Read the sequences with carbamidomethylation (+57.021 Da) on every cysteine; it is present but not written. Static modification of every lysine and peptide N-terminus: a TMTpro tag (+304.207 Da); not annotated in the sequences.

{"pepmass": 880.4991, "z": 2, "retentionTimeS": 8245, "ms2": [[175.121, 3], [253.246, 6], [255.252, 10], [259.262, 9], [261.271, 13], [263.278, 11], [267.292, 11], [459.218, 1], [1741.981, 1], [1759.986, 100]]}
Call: VDQEIVNIIQER
Conf.: low
Peak labels: y1 175.121; precursor 1759.986

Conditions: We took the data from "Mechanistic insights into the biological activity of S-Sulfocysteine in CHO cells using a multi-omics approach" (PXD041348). This one is from Cricetulus griseus. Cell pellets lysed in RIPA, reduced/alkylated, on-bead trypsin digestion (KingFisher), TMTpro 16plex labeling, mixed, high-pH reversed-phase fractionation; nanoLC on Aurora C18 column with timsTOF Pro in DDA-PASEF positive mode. Recorded for this sample: run type: fraction series; strain: CHO-K1 GS; material: cells; extract: tryptic peptides, high pH reversed-phase fraction; fraction: fraction 2. enzyme=trypsin. Acquisition instrument: timsTOF Pro.